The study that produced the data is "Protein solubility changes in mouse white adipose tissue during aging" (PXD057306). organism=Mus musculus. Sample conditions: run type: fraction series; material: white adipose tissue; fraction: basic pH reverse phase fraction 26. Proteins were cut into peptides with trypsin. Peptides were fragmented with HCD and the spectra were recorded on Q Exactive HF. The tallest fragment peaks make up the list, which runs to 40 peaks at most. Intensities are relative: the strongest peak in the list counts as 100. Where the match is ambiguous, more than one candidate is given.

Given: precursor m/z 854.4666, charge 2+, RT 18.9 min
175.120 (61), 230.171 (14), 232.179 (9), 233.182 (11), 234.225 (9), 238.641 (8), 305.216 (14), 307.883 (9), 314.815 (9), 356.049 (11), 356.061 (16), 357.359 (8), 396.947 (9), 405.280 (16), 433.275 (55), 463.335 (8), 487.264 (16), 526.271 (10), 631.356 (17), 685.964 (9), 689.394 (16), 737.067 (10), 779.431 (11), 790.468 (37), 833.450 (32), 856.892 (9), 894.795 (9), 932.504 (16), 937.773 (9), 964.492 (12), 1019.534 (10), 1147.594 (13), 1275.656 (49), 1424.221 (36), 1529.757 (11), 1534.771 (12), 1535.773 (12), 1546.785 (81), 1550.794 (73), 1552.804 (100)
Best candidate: (+304.21)-QQQSGMLGNSVVR (prob. 0.99)
Chemical formula: C64[13C]7H123N21[15N]2O23S
Share of listed intensity explained: 36%
Bonds covered: 8 of 12
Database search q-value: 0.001
Protein: Dedicator of cytokinesis protein 9 (Dock9, Q8BIK4)
Protein positions: 1288-1300
Residues whose order the peaks leave open: G8-V12
Annotation: [(175.120, "y1"), (305.216, "tag ion"), (405.280, "a1"), (433.275, "b1"), (631.356, "y6"), (689.394, "b3"), (833.450, "b5"), (932.504, "y9"), (964.492, "b6"), (1019.534, "y10"), (1147.594, "y11"), (1275.656, "y12")]